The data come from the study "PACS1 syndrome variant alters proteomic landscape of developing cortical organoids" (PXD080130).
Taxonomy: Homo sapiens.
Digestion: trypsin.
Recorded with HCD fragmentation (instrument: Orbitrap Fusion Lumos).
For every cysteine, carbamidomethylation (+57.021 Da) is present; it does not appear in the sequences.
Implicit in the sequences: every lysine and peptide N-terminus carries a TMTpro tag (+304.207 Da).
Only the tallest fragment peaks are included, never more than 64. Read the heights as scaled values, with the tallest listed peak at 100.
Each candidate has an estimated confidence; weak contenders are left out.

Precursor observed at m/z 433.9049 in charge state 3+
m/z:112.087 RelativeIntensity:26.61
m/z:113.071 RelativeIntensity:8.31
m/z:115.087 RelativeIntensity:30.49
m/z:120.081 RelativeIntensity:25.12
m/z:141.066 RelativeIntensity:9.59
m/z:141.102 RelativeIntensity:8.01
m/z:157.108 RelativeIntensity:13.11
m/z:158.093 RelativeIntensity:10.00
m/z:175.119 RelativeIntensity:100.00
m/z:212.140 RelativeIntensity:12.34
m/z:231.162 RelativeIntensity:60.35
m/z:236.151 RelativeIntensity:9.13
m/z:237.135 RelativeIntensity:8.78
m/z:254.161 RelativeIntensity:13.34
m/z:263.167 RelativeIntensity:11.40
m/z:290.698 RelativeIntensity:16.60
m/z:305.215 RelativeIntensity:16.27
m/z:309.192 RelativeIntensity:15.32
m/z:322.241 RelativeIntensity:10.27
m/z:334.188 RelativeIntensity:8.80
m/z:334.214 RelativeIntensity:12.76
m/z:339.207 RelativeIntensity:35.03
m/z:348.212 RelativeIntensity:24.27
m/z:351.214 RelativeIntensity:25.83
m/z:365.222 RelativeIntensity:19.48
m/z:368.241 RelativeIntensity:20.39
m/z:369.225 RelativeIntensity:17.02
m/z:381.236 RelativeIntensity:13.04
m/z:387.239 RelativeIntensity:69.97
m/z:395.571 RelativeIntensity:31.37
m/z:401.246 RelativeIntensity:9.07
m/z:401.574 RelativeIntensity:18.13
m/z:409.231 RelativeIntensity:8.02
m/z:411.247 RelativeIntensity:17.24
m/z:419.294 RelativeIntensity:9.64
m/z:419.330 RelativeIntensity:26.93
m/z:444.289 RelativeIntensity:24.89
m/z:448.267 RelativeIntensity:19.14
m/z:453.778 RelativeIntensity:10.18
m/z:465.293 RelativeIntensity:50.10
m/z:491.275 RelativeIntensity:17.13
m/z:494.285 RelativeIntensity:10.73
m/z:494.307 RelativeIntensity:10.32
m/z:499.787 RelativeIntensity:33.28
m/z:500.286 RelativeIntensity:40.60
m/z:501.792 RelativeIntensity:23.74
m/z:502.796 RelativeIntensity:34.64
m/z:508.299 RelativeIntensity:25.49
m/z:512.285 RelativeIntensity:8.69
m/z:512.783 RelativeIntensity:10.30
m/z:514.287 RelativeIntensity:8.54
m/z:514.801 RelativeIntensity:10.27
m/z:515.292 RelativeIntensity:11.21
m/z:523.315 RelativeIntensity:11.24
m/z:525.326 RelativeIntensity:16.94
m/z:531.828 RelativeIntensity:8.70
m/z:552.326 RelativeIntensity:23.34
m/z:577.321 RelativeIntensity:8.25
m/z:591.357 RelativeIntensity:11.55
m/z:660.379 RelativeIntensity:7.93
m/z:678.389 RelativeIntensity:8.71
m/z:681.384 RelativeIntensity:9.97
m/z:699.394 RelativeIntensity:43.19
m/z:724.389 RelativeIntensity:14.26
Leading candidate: RFS[+79.9663]PPRR [95%]
Theoretical neutral mass: 1298.6933 Da
Bond coverage: 3 of 6
Measured neutral mass: 1298.693 Da
Order not fixed by the main ion series: F2-S3, P4-R6
Peak identities: 175.119 is y1 | 231.162 is b1++ | 339.207 is b3-H3PO4++ | 112.087 is immonium R-NH3 | 351.214 is int PPR | 508.299 is y4-NH3 | 120.081 is immonium F | 411.247 is y3-NH3 | 525.326 is y4 | 305.215 is whole tag | 157.108 is y1-H2O | 591.357 is b2-NH3 | 263.167 is y4++ | 158.093 is y1-NH3 | 401.246 is parent-H3PO4+++